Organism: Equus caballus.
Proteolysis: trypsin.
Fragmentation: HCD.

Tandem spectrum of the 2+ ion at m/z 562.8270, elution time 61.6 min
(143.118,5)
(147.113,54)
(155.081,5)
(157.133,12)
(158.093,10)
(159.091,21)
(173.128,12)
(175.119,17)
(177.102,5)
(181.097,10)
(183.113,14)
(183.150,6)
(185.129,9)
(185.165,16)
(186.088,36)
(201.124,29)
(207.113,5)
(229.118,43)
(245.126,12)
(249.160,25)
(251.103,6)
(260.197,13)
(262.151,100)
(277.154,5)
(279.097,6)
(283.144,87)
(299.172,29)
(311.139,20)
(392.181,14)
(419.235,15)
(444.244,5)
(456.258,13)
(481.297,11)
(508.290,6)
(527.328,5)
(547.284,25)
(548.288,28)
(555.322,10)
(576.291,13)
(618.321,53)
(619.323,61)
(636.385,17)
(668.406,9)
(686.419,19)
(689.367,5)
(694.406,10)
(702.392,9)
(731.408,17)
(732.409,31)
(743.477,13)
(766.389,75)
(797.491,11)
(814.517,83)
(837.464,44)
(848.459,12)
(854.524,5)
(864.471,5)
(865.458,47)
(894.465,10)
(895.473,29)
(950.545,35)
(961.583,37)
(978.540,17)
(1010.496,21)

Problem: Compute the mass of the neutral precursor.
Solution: By the relation M = (m/z − 1.00728) × 2, M is 1123.639 Da.

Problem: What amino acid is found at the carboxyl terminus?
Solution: Lysine, symbol K.

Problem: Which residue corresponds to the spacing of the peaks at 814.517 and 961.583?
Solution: A difference of 147.066 is observed; it matches phenylalanine (F), residue mass 147.068.

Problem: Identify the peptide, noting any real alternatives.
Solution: YFALRDVIK
Certainty: confident, 99%
Lower-ranked matches: nothing close

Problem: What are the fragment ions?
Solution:
- 147.113: y1
- 260.197: y2
- 283.144: a2
- 311.139: b2
- 456.258: int ALRD
- 481.297: y8 2+
- 743.477: y6
- 766.389: b6
- 797.491: y7-NH3
- 814.517: y7
- 837.464: a7
- 865.458: b7
- 950.545: a8
- 961.583: y8
- 978.540: b8
Another precursor seems to contribute: IDYIAGLDSR, 2+, precursor 561.79. Ions: y1 175.119, b2 229.118, y2 262.151, b3 392.181, y5 547.284, y6 618.321, y7 731.408, y8 894.465